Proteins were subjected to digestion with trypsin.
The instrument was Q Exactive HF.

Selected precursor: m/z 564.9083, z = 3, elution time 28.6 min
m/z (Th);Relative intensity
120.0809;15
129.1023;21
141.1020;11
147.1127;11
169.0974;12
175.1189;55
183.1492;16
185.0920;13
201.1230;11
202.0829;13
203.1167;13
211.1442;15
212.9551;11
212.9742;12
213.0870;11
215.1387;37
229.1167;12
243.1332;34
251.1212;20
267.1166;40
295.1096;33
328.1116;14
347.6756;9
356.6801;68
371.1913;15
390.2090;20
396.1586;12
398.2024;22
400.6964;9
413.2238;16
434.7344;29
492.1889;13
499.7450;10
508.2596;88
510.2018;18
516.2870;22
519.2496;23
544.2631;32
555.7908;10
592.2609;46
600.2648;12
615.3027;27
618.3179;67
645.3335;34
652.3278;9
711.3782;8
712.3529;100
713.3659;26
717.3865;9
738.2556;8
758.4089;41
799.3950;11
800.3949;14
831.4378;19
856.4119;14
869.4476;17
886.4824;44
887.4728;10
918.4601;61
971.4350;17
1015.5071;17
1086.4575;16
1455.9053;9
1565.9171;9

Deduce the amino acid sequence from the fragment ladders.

Precursor: m/z 564.9083; charge: 3+; neutral mass: 1691.703 Da.

y ions in order from the C-terminus, measured from water plus a proton (19.018):
y1 175.1189: +156.1011 = R
y3 413.2238: +238.1049 = possibly H + T
y4 544.2631: +131.0393 = M
y5 615.3027: +71.0396 = A
y6 712.3529: +97.0502 = P
y7 799.3950: +87.0421 = S
y8 856.4119: +57.0169 = G
y9 971.4350: +115.0231 = perhaps D
y10 1086.4575: +115.0225 = D
Remaining mass between the last y ion and MH+: 606.25 = a stretch that the mass alone does not identify

The b ladder begins at 1.007 (a proton) and is read from the N-terminus:
b2 295.1096: +294.1023 = possibly F + M(+15.99), or M + Y
b3 396.1586: +101.0490 = T
b4 510.2018: +114.0432 = N

Between the cleavages of b 510.2018 and y 1086.4575, by the precursor mass: 97.06 = P

Together the steps give <294.1023>TNPD<115.0231>GSPAM<238.1049>R, with each open stretch written as its mass.

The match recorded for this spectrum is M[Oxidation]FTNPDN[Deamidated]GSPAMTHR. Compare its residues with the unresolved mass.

294.1023: M[Oxidation]F, 294.104 by calculation
115.0231: N[Deamidated], 115.027 by calculation
238.1049: TH, 238.107 by calculation
The whole peptide comes to 1691.703 Da, against 1691.703 measured.

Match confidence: 99%
Fragment ions: {"175.1189": "y1", "413.2238": "y3", "544.2631": "y4", "615.3027": "y5", "712.3529": "y6", "356.6801": "y6++", "799.3950": "y7", "856.4119": "y8", "971.4350": "y9", "1086.4575": "y10", "592.2609": "y11++", "295.1096": "b2", "396.1586": "b3", "510.2018": "b4", "347.6756": "y6-H2O++", "492.1889": "b4-H2O", "267.1166": "a2", "328.1116": "int. PDN[Deamidated]", "120.0809": "imm(F)"}